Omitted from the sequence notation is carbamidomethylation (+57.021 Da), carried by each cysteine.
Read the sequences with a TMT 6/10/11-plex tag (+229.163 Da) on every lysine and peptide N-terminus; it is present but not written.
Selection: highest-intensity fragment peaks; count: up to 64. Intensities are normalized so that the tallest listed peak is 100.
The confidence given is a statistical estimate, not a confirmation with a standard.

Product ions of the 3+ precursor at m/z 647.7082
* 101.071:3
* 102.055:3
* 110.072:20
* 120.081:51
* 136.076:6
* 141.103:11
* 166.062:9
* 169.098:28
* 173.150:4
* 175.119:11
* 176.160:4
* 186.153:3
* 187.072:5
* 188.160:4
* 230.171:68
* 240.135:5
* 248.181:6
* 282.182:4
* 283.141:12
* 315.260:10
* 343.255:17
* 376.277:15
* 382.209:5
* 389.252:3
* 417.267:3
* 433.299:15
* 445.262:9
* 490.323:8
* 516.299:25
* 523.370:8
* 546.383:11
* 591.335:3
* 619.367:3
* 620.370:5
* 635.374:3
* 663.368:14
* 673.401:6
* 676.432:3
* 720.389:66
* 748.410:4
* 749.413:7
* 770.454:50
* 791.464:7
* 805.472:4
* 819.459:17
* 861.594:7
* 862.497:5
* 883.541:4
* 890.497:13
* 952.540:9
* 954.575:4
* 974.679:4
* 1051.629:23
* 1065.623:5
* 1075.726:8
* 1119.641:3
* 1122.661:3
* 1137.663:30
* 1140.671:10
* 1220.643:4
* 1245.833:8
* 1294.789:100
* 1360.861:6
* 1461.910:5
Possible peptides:
1. SGAAFGVAPALPGQVTIR 99%
PTMs: only the fixed ones
Formula: C85[13C]4H146N23[15N]O24
Calculated monoisotopic mass: 1940.1046 Da
Explained intensity: 50%
Bonds covered: 12 of 17
Protein match: RNA-binding protein MEX3A (MEX3A, A1L020)
Residues: 210-227
Organism: Homo sapiens
Precursor neutral mass: 1940.103 Da
Residues the ladder does not order: S1-A3, G13-V15, T16-I17
Explained peaks:
mz,ion
101.071,immonium Q
120.081,immonium F
175.119,y1
230.171,intact tag
240.135,internal-APA
282.182,internal-PAL
283.141,internal-PGQ
382.209,internal-PGQV
389.252,y3
417.267,a3
445.262,b3
516.299,b4
635.374,a5
663.368,b5
673.401,y6
720.389,b6
770.454,y7
791.464,a7
819.459,b7
862.497,a8
883.541,y8
890.497,b8
954.575,y9
1051.629,y10
1122.661,y11

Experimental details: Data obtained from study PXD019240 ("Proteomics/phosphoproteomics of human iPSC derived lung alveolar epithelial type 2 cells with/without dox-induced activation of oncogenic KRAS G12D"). Biological source: Homo sapiens. The sample: strain: iPSC line with NKX2-1 GFP and SFTPC tdTomato reporters; material: iPSC-derived alveolar epithelial type 2 cells; genotype: doxycycline-inducible KRAS G12D in AAVS1; extract: whole proteome; tmt mix: doxycycline vs vehicle. Cleavage enzyme: trypsin. For these measurements the instrument was Q Exactive HF-X. Note that fragments of known charge are reported as if singly charged.